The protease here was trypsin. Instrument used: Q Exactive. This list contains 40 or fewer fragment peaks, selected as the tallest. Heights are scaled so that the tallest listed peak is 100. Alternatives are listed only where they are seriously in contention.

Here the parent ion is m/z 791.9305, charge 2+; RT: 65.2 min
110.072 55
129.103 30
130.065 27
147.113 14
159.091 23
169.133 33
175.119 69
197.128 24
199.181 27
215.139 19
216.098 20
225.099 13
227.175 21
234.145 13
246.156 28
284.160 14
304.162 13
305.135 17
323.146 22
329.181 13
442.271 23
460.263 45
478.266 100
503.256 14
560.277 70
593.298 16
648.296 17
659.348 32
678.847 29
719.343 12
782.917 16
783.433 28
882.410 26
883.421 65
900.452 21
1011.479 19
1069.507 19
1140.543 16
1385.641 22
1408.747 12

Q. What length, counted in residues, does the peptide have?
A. 13 amino acid residues.

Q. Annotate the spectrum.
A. 175.119 is y1, 199.181 is a2, 227.175 is b2, 304.162 is y2, 329.181 is internal-ISQ, 442.271 is b4, 460.263 is y3, 678.847 is y11^2, 782.917 is prec-H2O^2, 883.421 is y7-NH3, 900.452 is y7, 1011.479 is y8-NH3, 1408.747 is b12

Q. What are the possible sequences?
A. LISQIQPEVDRER (99%)